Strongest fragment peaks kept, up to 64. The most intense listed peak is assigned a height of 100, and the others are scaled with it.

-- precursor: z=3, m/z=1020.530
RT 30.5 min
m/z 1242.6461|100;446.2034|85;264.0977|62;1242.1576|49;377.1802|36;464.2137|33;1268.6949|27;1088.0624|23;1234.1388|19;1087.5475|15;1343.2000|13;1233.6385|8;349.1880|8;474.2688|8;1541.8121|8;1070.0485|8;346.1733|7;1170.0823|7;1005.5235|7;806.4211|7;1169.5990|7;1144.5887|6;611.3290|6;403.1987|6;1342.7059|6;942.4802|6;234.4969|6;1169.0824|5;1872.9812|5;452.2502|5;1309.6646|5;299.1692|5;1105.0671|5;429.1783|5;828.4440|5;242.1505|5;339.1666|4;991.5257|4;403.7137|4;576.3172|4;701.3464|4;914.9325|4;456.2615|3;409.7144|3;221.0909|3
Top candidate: (carb)-GYISIPVIHEQNVTRPAAQPSFHQAQK (probable, 90%)
Modified residues: carbamylation on the N-terminus
Molecular formula: C136H211N41O40
Monoisotopic mass: 3058.5737 Da
Fragment ions:
m/z 1242.6461|100 (?);446.2034|85 (b_4-H2O);264.0977|62 (b_2);1242.1576|49 (y_22 2+);377.1802|36 (b_3);464.2137|33 (b_4);1268.6949|27 (?);1088.0624|23 (?);1234.1388|19 (y_22-NH3 2+ M+1);1087.5475|15 (y_19 2+);1343.2000|13 (?);1233.6385|8 (y_22-NH3 2+);349.1880|8 (a_3);474.2688|8 (y_4);1541.8121|8 (?);1070.0485|8 (?);346.1733|7 (?);1170.0823|7 (?);1005.5235|7 (?);806.4211|7 (?);1169.5990|7 (?);1144.5887|6 (?);611.3290|6 (y_5);403.1987|6 (?);1342.7059|6 (?);942.4802|6 (y_8);234.4969|6 (?);1169.0824|5 (?);1872.9812|5 (?);452.2502|5 (?);1309.6646|5 (y_12);299.1692|5 (?);1105.0671|5 (?);429.1783|5 (?);828.4440|5 (?);242.1505|5 (?);339.1666|4 (?);991.5257|4 (?);403.7137|4 (?);576.3172|4 (PVIHE internal);701.3464|4 (?);914.9325|4 (?);456.2615|3 (?);409.7144|3 (?);221.0909|3 (?)

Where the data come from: The sample was taken from Homo sapiens. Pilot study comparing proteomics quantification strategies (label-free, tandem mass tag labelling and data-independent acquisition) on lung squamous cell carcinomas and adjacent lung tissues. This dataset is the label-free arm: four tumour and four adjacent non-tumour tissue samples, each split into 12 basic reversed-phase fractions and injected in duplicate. The sample: material: lung tissue; clinical group: lung squamous cell carcinoma tumor; method: label-free LC-MS/MS, Q Exactive, basic reversed-phase fractionation; fraction: bRPLC fraction 08. Proteins were digested with trypsin. Fragmentation method: HCD.